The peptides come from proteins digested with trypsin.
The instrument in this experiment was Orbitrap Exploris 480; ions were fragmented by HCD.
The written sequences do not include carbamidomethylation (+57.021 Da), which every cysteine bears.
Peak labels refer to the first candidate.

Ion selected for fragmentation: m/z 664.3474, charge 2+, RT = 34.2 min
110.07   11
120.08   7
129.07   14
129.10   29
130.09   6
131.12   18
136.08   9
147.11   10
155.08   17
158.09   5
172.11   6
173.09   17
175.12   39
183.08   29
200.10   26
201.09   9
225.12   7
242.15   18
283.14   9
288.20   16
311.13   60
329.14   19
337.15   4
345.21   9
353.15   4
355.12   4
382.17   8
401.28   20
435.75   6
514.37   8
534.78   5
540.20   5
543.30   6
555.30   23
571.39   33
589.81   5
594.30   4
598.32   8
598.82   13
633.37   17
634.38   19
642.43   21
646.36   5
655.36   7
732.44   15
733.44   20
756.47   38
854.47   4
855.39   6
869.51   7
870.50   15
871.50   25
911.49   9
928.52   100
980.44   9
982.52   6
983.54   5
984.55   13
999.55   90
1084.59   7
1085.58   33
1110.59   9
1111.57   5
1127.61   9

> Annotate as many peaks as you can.
175.12 (y1) | 288.20 (y2) | 401.28 (y3) | 514.37 (y4) | 571.39 (y5) | 642.43 (y6) | 756.47 (y7) | 871.50 (y8) | 928.52 (y9) | 999.55 (y10) | 1127.61 (y11) | 201.09 (b2) | 329.14 (b3) | 158.09 (y1-17) | 854.47 (y8-17) | 911.49 (y9-17) | 982.52 (y10-17) | 1110.59 (y11-17) | 555.30 (y11-18^2) | 183.08 (b2-18) | 311.13 (b3-18) | 382.17 (b4-18) | 173.09 (a2) | 129.07 (int AG) | 172.11 (int AQ-28) | 200.10 (int AQ) | 242.15 (int AGL)

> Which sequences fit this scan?
EAQAGDNAGLLLR
Chance of being right: 99%
Runners-up: none in contention

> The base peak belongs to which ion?
m/z 928.52 is y9: the last 9 residues (GDNAGLLLR), charge 1+.